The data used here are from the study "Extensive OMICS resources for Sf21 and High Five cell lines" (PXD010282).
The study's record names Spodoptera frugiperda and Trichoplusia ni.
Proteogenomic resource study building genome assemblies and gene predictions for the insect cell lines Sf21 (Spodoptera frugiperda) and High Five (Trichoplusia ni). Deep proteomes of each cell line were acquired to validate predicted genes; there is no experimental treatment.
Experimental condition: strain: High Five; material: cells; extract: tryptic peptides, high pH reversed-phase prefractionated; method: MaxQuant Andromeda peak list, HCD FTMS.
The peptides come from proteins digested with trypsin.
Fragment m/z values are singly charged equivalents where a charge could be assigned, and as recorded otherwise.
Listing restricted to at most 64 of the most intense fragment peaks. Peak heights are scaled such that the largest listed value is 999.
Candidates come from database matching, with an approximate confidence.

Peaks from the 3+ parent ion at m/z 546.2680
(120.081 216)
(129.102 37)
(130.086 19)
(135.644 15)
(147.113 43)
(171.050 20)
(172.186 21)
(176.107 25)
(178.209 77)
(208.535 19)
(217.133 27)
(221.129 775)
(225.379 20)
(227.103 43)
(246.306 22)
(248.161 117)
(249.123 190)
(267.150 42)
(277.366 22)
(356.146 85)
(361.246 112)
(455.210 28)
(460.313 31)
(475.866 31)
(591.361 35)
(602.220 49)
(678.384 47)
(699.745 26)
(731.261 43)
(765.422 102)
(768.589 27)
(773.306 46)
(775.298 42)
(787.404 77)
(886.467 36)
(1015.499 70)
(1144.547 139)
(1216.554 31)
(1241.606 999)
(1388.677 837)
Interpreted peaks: 120.081 imm. F; 129.102 y1-H2O; 130.086 y1-NH3; 147.113 y1; 221.129 a2; 227.103 int(PE); 248.161 y2; 249.123 b2; 361.246 y3; 460.313 y4; 591.361 y5; 678.384 y6; 765.422 y7; 773.306 b6; 1015.499 y9; 1144.547 y10; 1241.606 y11; 1388.677 y12
Peptide call: TFFPEEVSSMVLTK with a sodium ion in place of a proton (+21.982 Da) (unlocalised) (90%)
Measured neutral mass: 1635.782 Da